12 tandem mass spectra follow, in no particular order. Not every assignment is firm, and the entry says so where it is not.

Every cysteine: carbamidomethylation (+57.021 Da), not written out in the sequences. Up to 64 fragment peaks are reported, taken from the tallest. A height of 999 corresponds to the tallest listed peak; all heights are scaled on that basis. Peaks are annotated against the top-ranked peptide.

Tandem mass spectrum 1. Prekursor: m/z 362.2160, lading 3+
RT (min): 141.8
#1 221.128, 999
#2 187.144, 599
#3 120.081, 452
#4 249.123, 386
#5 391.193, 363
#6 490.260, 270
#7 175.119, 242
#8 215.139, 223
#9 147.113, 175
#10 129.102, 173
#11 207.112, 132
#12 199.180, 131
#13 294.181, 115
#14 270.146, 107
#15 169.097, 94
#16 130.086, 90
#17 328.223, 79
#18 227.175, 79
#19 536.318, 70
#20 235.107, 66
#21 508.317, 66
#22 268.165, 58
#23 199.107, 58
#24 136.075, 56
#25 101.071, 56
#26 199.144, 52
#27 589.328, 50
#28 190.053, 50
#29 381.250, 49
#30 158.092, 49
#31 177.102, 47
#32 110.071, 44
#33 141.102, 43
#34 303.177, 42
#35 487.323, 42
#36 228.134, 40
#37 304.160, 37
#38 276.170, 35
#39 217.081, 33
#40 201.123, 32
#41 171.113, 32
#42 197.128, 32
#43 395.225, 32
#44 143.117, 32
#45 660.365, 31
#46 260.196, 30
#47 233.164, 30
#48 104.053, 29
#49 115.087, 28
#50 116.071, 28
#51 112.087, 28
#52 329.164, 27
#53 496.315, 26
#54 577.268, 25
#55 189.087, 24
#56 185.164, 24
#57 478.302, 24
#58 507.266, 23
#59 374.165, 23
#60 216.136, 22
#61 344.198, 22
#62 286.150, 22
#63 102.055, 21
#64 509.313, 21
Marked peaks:
102.055 → imm. E
112.087 → imm. R-NH3
158.092 → y1-NH3
175.119 → y1
199.180 → a2
227.175 → b2
268.165 → int. PAV
270.146 → int. TPA
286.150 → y2-H2O
304.160 → y2
328.223 → b3
374.165 → y3-NH3
391.193 → y3
478.302 → b5-H2O
490.260 → y4
496.315 → b5
589.328 → y5
660.365 → y6
Peptide: LITPAVVSER (99%)
Modifications: none
Elemental formula: C48H85N13O15
Theoretical neutral mass: 1083.6288 Da
Error: -2.4 ppm
Intensity explained: 26%
Observed mass: 1083.626 Da

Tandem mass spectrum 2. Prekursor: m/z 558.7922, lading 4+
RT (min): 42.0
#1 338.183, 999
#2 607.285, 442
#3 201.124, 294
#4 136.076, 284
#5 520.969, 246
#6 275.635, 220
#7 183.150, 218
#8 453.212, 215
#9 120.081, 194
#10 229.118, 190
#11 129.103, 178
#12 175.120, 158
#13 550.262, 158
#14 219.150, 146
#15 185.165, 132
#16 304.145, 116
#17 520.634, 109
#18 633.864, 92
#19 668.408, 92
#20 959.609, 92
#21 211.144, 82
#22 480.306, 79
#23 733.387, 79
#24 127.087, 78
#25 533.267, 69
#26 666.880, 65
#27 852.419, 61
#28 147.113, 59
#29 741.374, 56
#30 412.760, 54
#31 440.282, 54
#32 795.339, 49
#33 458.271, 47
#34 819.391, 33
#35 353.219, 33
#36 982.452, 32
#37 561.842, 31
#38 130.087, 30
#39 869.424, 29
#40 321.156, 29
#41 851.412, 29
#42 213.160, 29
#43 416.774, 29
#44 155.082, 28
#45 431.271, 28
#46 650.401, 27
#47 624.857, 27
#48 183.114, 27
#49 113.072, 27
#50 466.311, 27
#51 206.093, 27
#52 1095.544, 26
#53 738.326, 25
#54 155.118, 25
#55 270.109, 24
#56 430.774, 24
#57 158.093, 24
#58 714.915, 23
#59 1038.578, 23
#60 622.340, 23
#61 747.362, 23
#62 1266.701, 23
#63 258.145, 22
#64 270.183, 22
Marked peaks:
127.087 → int. GP-CO
136.076 → imm. Y
155.082 → int. GP
158.093 → y1-NH3
175.120 → y1
183.150 → int. PI-CO
185.165 → int. LV-CO
201.124 → a2
211.144 → int. PI
213.160 → int. LV
229.118 → b2
270.109 → int. GPD
270.183 → int. GLV
275.635 → y4²⁺
304.145 → y5²⁺
321.156 → y2-NH3
338.183 → y2
453.212 → y3
550.262 → y4
607.285 → y5
666.880 → b12-H2O²⁺
738.326 → y6
795.339 → y7
Peptide: VEPITKHIGLVYSGMGPDYR (90%)
Modifications: none
Elemental formula: C101H158N26O29S
Theoretical neutral mass: 2231.1409 Da
Error: -0.5 ppm
Intensity explained: 62%
Observed mass: 2231.140 Da

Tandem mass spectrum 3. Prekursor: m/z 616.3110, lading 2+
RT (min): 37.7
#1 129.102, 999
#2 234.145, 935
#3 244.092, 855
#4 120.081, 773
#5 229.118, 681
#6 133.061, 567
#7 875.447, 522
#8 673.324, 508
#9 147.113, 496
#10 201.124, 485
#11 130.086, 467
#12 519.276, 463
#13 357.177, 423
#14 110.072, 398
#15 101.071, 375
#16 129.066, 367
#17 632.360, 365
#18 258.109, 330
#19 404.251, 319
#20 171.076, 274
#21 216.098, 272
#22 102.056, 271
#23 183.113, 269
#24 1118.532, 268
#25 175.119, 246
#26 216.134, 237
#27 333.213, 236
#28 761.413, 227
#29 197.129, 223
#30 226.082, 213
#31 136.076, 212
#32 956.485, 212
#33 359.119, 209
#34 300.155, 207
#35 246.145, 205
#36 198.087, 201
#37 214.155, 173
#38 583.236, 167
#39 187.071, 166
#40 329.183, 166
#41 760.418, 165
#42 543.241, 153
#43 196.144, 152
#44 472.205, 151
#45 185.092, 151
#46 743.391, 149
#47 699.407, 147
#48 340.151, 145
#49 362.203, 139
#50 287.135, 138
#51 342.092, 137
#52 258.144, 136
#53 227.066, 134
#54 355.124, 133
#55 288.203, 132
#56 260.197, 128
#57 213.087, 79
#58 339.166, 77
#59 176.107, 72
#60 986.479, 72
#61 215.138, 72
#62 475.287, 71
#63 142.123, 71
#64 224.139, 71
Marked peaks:
101.071 → imm. Q
129.102 → y1-H2O
130.086 → y1-NH3
147.113 → y1
201.124 → a2
216.134 → y2-H2O
229.118 → b2
234.145 → y2
258.144 → int. AVS
300.155 → int. LDA
329.183 → a3
333.213 → y3
339.166 → b3-H2O
340.151 → b3-NH3
357.177 → b3
359.119 → int. N[Deamidated]QD
404.251 → y4
472.205 → b4
519.276 → y5
583.236 → b5-NH3
632.360 → y6
743.391 → y7-NH3
760.418 → y7
875.447 → y8
986.479 → y9-NH3
1118.532 → y10
Peptide: LN[Deamidated]QDQLDAVSK (99%)
Modifications: deamidation on N2
Elemental formula: C51H86N14O21
Theoretical neutral mass: 1230.6092 Da
Error: -1.4 ppm
Intensity explained: 50%
Observed mass: 1230.607 Da

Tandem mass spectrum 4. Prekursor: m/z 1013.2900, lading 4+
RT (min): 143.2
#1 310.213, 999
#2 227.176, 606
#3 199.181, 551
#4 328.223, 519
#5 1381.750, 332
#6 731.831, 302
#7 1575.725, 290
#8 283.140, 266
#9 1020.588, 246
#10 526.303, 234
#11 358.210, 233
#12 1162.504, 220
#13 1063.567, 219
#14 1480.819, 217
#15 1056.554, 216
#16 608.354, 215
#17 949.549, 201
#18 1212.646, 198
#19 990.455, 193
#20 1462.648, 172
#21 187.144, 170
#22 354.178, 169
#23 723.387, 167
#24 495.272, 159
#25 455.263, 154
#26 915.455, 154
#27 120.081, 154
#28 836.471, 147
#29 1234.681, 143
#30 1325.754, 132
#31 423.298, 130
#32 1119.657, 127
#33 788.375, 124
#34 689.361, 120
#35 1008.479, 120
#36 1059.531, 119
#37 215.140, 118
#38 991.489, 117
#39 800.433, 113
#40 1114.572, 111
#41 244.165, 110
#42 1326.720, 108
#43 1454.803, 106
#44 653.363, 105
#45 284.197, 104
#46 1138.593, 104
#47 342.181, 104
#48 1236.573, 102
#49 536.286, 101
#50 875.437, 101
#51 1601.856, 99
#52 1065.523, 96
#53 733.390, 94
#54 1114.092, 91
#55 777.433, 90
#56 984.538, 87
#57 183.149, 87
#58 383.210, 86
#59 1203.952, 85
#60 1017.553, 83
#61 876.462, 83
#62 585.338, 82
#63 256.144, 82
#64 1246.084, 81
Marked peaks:
120.081 → imm. F
187.144 → int. IT-CO
199.181 → a2
215.140 → int. IT
227.176 → b2
244.165 → y2
283.140 → int. PGQ
284.197 → int. VAL
310.213 → b3-H2O
328.223 → b3
342.181 → int. PPF
354.178 → int. PGQA
358.210 → y3
423.298 → b4-H2O
455.263 → int. IPPF
495.272 → y4
526.303 → int. PPFLA
608.354 → y5
723.387 → y6
836.471 → y7
949.549 → y8
1017.553 → y19²⁺
1020.588 → y9
1119.657 → y10
1234.681 → y11
1381.750 → y12
1480.819 → y13
Peptide: IITIPPFLAYGEDGDGKDIPGQASLVFDVALLDLHNPK selected as M+1 (90%)
Modifications: none
Elemental formula: C187H290N44O56
Theoretical neutral mass: 4048.1197 Da
Intensity explained: 58%
Observed mass: 4049.131 Da (M+1 peak)

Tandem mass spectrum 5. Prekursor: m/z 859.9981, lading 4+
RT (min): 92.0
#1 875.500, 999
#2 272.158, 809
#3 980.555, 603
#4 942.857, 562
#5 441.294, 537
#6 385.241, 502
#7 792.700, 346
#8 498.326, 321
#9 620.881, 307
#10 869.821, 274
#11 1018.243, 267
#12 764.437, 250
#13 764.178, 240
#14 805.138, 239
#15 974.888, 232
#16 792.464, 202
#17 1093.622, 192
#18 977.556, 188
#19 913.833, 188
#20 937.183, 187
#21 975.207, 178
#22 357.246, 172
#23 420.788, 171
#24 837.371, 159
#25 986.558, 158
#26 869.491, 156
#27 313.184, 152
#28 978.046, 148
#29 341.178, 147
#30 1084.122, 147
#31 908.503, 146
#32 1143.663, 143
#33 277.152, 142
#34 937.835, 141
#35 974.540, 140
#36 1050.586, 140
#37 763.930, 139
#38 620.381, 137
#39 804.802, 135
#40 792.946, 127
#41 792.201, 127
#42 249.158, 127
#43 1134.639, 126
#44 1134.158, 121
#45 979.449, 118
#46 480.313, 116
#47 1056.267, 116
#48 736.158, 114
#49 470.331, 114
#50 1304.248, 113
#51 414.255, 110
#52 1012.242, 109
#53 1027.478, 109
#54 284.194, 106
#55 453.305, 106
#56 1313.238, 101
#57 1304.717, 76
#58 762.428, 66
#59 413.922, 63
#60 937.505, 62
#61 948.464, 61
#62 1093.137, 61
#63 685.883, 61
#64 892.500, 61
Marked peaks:
272.158 → b3
284.194 → int. GLL
341.178 → int. PDK
357.246 → a4
385.241 → b4
413.922 → y11³⁺
420.788 → y7²⁺
470.331 → a5
480.313 → b5-H2O
498.326 → b5
620.381 → y11²⁺
762.428 → b15²⁺
792.201 → y28⁴⁺
804.802 → y21³⁺
805.138 → y21³⁺ isotope
875.500 → y23³⁺
892.500 → b9-H2O
913.833 → y24³⁺
942.857 → y25³⁺
975.207 → b27³⁺
977.556 → y17-NH3²⁺
980.555 → y26³⁺
1018.243 → y27³⁺
1050.586 → b29³⁺
1084.122 → y19-H2O²⁺
1093.137 → y19²⁺
1093.622 → y29³⁺
1134.158 → y20-NH3²⁺
1304.248 → y23-NH3²⁺
Peptide: TGLLLLSDPDKVTIGLLFWDGRGEGLRLLLR (90%)
Modifications: none
Elemental formula: C158H262N42O43
Theoretical neutral mass: 3435.9606 Da
Error: +0.8 ppm
Intensity explained: 55%
Observed mass: 3435.963 Da

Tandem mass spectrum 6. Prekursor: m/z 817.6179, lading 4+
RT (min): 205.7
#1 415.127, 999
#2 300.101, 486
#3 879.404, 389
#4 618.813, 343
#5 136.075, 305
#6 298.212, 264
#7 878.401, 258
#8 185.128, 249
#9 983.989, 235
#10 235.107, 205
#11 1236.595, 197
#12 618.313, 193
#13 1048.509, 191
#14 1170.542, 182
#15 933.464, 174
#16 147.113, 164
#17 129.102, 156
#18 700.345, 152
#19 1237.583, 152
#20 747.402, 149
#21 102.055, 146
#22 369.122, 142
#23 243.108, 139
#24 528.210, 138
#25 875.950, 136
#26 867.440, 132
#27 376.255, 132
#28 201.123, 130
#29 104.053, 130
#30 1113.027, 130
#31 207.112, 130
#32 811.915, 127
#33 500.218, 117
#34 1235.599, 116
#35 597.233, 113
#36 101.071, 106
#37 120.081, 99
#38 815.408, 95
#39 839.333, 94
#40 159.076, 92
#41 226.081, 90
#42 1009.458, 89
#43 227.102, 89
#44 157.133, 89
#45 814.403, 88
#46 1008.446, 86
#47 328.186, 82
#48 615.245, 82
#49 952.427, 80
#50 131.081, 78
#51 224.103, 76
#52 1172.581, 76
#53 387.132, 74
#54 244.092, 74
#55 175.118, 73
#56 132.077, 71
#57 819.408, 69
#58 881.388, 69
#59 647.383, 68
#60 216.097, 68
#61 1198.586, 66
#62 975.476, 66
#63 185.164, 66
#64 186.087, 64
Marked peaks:
101.071 → imm. Q
102.055 → imm. E
104.053 → imm. M
120.081 → imm. F
129.102 → y1-H2O
131.081 → int. SA-CO
147.113 → y1
159.076 → int. SA
186.087 → int. AN
201.123 → int. LS
216.097 → int. QD-CO
243.108 → int. NQ
244.092 → int. QD
300.101 → b3
376.255 → y3
387.132 → a4
415.127 → b4
500.218 → a5
528.210 → b5
597.233 → b6-H2O
615.245 → b6
647.383 → y5
747.402 → y12²⁺
811.915 → y13²⁺
867.440 → y14-NH3²⁺
875.950 → y14²⁺
933.464 → y15²⁺
975.476 → y16-NH3²⁺
983.989 → y16²⁺
1048.509 → y17²⁺
1113.027 → y18²⁺
1170.542 → y19²⁺
Peptide: [Gln->pyro-Glu]-QGMDLSANQDEETDQETFQLEIDRDTKK (99%)
Modifications: cyclisation to pyroglutamate on the N-terminus
Elemental formula: C134H211N37O56S
Theoretical neutral mass: 3266.4521 Da
Error: -2.9 ppm
Intensity explained: 53%
Observed mass: 3266.442 Da

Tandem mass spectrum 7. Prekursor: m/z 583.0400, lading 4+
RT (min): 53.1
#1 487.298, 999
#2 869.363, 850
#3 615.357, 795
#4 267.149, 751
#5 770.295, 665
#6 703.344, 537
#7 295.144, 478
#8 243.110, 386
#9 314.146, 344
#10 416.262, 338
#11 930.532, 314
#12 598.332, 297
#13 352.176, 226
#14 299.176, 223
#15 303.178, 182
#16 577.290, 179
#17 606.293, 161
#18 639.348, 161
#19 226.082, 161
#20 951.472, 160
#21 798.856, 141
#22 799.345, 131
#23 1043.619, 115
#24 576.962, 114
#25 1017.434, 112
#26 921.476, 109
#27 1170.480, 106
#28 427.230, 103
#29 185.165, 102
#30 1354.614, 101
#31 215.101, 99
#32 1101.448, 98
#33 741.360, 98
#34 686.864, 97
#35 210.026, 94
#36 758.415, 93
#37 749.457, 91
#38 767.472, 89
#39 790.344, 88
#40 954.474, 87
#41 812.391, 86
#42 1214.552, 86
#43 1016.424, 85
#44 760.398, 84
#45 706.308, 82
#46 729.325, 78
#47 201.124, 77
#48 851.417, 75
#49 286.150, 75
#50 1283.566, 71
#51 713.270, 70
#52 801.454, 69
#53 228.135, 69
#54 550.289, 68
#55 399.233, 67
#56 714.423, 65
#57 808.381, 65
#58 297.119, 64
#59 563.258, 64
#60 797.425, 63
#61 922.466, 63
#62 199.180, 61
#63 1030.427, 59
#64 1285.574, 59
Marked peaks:
226.082 → b2-NH3
243.110 → b2
286.150 → a3
297.119 → b3-NH3
303.178 → y2
314.146 → b3
399.233 → y3-NH3
416.262 → y3
427.230 → b4
487.298 → y4
598.332 → y5-NH3
615.357 → y5
714.423 → y6
798.856 → b15-H2O²⁺
799.345 → b15-NH3²⁺
801.454 → y7
1017.434 → b9-NH3
Peptide: NQALNTDNYGHDLASVQALQR selected as M+1 (80%) or something else (20%)
Observed mass: 2328.131 Da (M+1 peak)

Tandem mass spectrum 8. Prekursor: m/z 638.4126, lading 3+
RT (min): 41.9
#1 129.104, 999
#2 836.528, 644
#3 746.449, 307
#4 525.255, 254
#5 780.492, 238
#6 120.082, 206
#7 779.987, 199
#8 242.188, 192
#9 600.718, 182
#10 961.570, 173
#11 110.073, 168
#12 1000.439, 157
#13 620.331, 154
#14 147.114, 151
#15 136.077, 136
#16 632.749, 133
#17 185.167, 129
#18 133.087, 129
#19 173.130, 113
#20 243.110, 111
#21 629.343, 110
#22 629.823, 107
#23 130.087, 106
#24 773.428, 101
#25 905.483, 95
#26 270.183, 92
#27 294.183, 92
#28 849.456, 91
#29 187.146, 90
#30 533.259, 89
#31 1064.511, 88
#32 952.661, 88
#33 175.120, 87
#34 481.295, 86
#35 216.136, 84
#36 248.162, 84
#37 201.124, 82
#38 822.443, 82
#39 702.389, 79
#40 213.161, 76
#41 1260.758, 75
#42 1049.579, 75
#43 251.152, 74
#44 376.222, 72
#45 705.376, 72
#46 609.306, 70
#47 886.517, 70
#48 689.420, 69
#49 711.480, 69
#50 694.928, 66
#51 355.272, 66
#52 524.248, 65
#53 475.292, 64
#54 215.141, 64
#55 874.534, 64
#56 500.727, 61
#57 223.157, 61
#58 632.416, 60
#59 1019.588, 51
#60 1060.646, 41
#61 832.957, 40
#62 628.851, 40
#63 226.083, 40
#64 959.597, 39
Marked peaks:
129.104 → y1-H2O
130.087 → y1-NH3
147.114 → y1
242.188 → b2
248.162 → y2
355.272 → b3
376.222 → y3
475.292 → y4
481.295 → y9²⁺
600.718 → y17³⁺
632.416 → prec-H2O³⁺
632.749 → prec-H2O³⁺ isotope
689.420 → y6
694.928 → y13²⁺
746.449 → y7
779.987 → y15²⁺
780.492 → y15²⁺ isotope
836.528 → y16²⁺
874.534 → y8
952.661 → b9
961.570 → y9
1060.646 → y10
1260.758 → y12
Peptide: IKLGIKSLVSKGTLVQTK (50%) or IKLGLKSLVSKGTLVQTK (50%)
The sequence fits with Ile and with Leu.
Observed mass: 1912.216 Da

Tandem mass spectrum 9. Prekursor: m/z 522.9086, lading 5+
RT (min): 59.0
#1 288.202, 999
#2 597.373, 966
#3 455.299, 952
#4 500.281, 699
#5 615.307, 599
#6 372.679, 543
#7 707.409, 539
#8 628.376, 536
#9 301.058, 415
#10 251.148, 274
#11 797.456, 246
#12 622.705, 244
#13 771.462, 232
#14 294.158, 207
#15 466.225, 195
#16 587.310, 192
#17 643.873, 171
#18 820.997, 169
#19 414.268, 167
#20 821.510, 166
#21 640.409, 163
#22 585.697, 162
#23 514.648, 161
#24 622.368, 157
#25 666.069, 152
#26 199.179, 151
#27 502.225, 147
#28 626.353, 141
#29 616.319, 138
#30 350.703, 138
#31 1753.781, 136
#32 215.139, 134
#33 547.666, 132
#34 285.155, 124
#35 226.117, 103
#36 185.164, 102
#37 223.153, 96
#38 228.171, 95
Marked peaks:
455.299 → y8²⁺
502.225 → b4
514.648 → y13³⁺
547.666 → y14³⁺
587.310 → a5
615.307 → b5
628.376 → y16³⁺
640.409 → y6
666.069 → y17³⁺
707.409 → y12²⁺
771.462 → y13²⁺
820.997 → y14²⁺
Peptide: SERELLEIVKKNFDLRPGVIVR (90%)
Modifications: none
Elemental formula: C117H200N34O33
Theoretical neutral mass: 2609.5017 Da
Error: +1.9 ppm
Intensity explained: 36%
Observed mass: 2609.507 Da

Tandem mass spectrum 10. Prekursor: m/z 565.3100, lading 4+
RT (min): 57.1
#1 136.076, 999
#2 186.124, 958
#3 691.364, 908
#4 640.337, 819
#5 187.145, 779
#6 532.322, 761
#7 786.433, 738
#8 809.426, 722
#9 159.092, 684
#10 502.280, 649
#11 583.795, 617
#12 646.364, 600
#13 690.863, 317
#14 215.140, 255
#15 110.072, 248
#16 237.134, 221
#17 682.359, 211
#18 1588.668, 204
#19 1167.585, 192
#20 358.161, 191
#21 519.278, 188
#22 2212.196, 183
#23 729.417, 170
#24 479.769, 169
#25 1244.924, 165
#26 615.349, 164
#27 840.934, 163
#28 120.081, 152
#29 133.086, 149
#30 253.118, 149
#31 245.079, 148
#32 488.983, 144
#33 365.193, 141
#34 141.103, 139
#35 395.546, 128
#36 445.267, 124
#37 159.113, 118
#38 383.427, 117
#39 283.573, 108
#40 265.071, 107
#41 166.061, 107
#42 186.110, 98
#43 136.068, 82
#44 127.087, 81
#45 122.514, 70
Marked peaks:
110.072 → imm. H
136.076 → imm. Y
159.113 → y4³⁺
186.124 → a2
519.278 → y9²⁺
583.795 → y10²⁺
640.337 → y11²⁺
682.359 → y12-NH3²⁺
690.863 → y12²⁺
691.364 → y12²⁺ isotope
809.426 → y7
Peptide: NVVHQLSVTLEDLYNGVTKK selected as M+1 (60%) or NVVHQ[Deamidated]LSVTLEDLYNGVTKK (15%) or N[Deamidated]VVHQLSVTLEDLYNGVTKK (10%)
Observed mass: 2257.211 Da (M+1 peak)

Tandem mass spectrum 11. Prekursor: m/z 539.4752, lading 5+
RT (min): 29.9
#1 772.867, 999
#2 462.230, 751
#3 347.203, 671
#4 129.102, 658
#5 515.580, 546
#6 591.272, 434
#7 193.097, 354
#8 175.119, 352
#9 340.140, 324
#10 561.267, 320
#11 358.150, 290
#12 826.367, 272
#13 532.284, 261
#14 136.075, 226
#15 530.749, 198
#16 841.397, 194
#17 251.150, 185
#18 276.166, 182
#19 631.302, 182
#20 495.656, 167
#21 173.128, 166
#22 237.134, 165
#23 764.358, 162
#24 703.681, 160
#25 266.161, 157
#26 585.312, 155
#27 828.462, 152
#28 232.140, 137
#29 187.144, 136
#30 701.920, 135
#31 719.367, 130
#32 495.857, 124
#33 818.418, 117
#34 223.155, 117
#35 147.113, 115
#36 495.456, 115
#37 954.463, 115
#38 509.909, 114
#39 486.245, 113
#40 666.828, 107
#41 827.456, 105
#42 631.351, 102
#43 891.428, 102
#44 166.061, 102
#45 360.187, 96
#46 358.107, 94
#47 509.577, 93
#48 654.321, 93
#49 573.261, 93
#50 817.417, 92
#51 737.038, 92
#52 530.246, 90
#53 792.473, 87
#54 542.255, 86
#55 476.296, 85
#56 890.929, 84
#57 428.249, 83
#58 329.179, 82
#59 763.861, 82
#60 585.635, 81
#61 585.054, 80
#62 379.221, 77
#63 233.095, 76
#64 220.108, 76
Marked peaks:
136.075 → imm. Y
175.119 → y1
193.097 → a2
237.134 → int. VH
266.161 → int. HK
276.166 → y2
329.179 → int. SLQ
340.140 → b3-H2O
347.203 → y3
358.150 → b3
360.187 → y6²⁺
428.249 → int. VSLQ
462.230 → y4
486.245 → b4
495.456 → y22⁵⁺
495.656 → y22⁵⁺ isotope
495.857 → y22⁵⁺ 2nd isotope
515.580 → y14³⁺
561.267 → y15³⁺
573.261 → y5-H2O
585.312 → b5
591.272 → y5
654.321 → int. PDRVGE
666.828 → y12²⁺
703.681 → y19³⁺
719.367 → y6
763.861 → y14-H2O²⁺
764.358 → y14-NH3²⁺
772.867 → y14²⁺
841.397 → y15²⁺
890.929 → y16²⁺
891.428 → y16²⁺ isotope
Peptide: GYHKVSLQVHPDRVGEGDKEDATR (99%)
Modifications: none
Elemental formula: C114H181N37O39
Theoretical neutral mass: 2692.3317 Da
Error: +2.9 ppm
Intensity explained: 64%
Observed mass: 2692.340 Da

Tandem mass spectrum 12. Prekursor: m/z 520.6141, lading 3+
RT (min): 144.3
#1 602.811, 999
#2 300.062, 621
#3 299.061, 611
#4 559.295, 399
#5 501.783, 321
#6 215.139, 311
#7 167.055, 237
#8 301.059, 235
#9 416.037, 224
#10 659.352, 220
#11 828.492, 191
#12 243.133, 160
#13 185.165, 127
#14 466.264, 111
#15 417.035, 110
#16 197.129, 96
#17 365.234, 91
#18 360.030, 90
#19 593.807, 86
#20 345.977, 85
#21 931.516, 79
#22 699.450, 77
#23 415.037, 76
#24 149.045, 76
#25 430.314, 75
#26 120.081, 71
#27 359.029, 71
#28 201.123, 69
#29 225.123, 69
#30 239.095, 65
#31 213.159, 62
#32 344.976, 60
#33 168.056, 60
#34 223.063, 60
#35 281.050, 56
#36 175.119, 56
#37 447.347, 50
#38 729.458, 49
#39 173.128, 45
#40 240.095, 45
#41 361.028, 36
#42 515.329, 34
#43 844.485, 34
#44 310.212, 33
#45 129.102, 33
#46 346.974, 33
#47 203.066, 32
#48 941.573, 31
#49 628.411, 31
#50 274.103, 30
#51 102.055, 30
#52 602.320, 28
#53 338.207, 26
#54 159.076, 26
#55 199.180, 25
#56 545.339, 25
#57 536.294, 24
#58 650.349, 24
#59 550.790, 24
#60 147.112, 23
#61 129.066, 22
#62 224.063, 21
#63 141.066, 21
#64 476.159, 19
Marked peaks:
102.055 → a1
141.066 → int. AS-H2O
159.076 → int. AS
173.128 → int. IS-CO
175.119 → y1
201.123 → int. IS
203.066 → int. SN[Deamidated]
215.139 → a2
225.123 → b2-H2O
243.133 → b2
274.103 → int. SN[Deamidated]A
338.207 → b3-H2O
365.234 → y6²⁺
466.264 → y8²⁺
501.783 → y9²⁺
545.339 → y4
559.295 → y10²⁺
593.807 → y11-H2O²⁺
602.811 → y11²⁺
650.349 → y12-H2O²⁺
659.352 → y12²⁺
729.458 → y6
844.485 → y7
931.516 → y8
Peptide: ELISN[Deamidated]ASDALEKLR (99%)
Modifications: deamidation on N5
Elemental formula: C66H114N18O25
Theoretical neutral mass: 1558.8203 Da
Error: +0.1 ppm
Intensity explained: 46%
Observed mass: 1558.820 Da

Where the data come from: In terms of species, the sample is from Homo sapiens. Protein cleavage by trypsin. Ions fragmented via HCD.